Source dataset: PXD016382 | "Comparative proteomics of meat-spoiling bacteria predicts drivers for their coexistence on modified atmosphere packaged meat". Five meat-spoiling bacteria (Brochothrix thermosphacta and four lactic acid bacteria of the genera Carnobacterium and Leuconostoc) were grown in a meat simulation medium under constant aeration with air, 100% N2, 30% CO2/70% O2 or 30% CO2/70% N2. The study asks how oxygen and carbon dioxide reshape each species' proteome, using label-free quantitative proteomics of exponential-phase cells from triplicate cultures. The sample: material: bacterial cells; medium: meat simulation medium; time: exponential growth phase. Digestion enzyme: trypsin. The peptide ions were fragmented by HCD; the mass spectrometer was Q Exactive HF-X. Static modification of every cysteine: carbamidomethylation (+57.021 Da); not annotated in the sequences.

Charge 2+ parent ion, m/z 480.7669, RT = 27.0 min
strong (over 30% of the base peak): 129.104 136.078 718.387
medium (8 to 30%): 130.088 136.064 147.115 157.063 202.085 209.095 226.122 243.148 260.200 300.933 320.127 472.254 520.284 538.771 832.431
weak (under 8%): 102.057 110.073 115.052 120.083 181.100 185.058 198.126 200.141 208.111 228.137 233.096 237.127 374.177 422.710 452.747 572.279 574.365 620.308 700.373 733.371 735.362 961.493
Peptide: KNPTPFEK (99%)
Modified residues: none
Formula: C44H69N11O13
Calculated mass: 959.5076 Da
Precursor mass error: +12.1 ppm
Explained intensity: 56%
Bonds covered: 4 of 7
Neutral mass: 959.519 Da
Stretches of unproven order: P3-T4, P5-E7
Matched peaks:
- 129.10: y1-H2O
- 718.39: y6
- 520.28: y4
- 147.12: y1
- 130.09: y1-NH3
- 472.25: p-NH3^2
- 832.43: y7
- 226.12: b2-NH3
- 243.15: b2
- 700.37: y6-H2O
- 374.18: internal PFE
- 120.08: Imm-F
- 102.06: Imm-E
- 572.28: internal PTPFE